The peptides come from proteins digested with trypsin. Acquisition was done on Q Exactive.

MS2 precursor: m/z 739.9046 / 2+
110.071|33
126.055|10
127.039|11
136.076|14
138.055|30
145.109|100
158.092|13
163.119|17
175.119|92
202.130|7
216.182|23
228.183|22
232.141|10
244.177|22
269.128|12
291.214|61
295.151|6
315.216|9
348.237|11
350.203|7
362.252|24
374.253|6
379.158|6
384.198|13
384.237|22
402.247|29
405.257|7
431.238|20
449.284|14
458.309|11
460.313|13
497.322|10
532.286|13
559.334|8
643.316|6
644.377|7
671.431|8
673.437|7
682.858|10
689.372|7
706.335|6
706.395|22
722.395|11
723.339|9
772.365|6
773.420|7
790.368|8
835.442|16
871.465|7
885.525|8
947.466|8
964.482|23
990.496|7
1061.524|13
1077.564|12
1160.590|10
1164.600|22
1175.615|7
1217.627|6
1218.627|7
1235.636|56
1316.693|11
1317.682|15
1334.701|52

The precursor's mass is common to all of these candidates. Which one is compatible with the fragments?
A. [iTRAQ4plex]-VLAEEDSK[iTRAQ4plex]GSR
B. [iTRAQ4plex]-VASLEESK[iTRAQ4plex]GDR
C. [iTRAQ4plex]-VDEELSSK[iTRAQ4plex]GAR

Option B. Matched b and y fragment ions: 3 for A, 12 for B and 3 for C.

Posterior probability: 99%
Labelled peaks: 175.119 y1+, 706.395 y5+, 835.442 y6+, 964.482 y7+, 1077.564 y8+, 1164.600 y9+, 1235.636 y10+, 244.177 b1+, 315.216 b2+, 402.247 b3+, 644.377 b5+, 773.420 b6+, 158.092 y1-NH3+, 689.372 y5-NH3+, 947.466 y7-NH3+, 1217.627 y10-H2O+, 1218.627 y10-NH3+, 384.237 b3-H2O+, 497.322 b4-H2O+, 216.182 a1+, 374.253 a3+, 532.286 int. SK[iTRAQ4plex]GD, 145.109 intact tag